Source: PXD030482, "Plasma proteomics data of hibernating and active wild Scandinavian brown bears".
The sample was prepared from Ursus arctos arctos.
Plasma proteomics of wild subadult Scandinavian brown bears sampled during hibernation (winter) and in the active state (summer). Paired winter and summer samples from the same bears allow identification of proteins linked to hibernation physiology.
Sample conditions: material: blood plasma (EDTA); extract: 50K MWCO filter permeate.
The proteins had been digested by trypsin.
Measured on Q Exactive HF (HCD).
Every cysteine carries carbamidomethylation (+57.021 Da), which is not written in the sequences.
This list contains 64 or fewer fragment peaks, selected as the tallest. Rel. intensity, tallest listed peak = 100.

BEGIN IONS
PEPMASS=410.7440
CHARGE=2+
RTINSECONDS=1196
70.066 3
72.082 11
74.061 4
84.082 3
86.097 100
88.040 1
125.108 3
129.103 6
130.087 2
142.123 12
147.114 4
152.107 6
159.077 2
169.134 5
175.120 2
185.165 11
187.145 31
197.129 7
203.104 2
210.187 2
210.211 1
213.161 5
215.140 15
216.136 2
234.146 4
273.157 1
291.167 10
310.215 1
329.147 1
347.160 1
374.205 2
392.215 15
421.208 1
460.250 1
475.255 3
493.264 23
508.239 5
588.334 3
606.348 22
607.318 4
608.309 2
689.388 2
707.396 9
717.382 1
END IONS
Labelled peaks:
m/z 86.097: imm. L/I
m/z 187.145: a2
m/z 493.264: y5
m/z 606.348: y6
m/z 392.215: y4
m/z 215.140: b2
m/z 291.167: y3
m/z 707.396: y7
m/z 197.129: b2-H2O
m/z 129.103: y1-H2O
m/z 147.114: y1
m/z 234.146: y2
m/z 74.061: imm. T
m/z 84.082: imm. K-NH3
m/z 475.255: y5-H2O
m/z 588.334: y6-H2O
m/z 130.087: y1-NH3
m/z 374.205: y4-H2O
m/z 216.136: y2-H2O
m/z 203.104: int. TT
m/z 689.388: y7-H2O
m/z 159.077: int. TG
m/z 310.215: b3-H2O
m/z 347.160: int. TTGS
m/z 273.157: y3-H2O
Suggested sequence: LTITTGSK
Probability: 99%
Modified residues: none | Formula: C35H65N9O13 | Mass error: +4.0 ppm | Intensity explained: 78% | Stretches of unproven order: none